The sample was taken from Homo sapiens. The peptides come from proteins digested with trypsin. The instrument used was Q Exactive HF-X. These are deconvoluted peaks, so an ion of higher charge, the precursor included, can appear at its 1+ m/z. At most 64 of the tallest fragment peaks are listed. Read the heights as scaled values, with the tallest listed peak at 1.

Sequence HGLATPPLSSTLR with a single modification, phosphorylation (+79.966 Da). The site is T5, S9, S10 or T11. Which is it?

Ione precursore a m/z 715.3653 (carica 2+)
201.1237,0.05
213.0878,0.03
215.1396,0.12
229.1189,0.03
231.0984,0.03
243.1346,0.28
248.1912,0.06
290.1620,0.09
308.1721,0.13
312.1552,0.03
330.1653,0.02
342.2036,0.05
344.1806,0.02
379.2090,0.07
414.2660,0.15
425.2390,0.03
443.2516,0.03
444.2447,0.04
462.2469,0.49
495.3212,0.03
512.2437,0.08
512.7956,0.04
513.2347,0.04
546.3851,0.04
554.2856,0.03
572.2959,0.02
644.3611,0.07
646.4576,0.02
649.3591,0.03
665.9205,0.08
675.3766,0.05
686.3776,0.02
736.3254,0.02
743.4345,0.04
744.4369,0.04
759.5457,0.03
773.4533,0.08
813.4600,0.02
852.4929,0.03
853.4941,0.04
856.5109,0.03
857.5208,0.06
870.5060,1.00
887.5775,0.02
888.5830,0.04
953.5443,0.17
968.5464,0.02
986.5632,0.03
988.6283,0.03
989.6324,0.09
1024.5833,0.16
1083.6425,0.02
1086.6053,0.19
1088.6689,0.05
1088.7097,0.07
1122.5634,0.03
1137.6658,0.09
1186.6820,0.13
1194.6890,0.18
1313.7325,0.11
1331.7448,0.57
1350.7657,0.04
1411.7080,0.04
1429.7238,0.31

HGLAT[Phospho]PPLSSTLR, with T5 as the site. There is a fit between y7+ at 773.4533 and y8+ at 870.5060 and T5, and none between y7+ at 773.4533 and y8+ at 870.5060 and S9. Looking at y7+ at 773.4533 and y8+ at 870.5060, the match is with T5, not with S10. Putting the modification on T5 matches y7+ at 773.4533 and y8+ at 870.5060; putting it on T11 does not.

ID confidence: 0.99
Peaks accounted for: 870.5060 y8+, 462.2469 b5-H3PO4+, 1429.7238 precursor+, 1194.6890 y12-H3PO4+, 953.5443 y9-H3PO4+, 1024.5833 y10-H3PO4+, 308.1721 b3+, 215.1396 internal TL, 290.1620 b3-H2O+, 1137.6658 y11-H3PO4+, 773.4533 y7+, 379.2090 b4+, 201.1237 internal LS, 512.7956 y10-H3PO4++, 852.4929 y8-H2O+, 1122.5634 y10+, 736.3254 b7-H2O+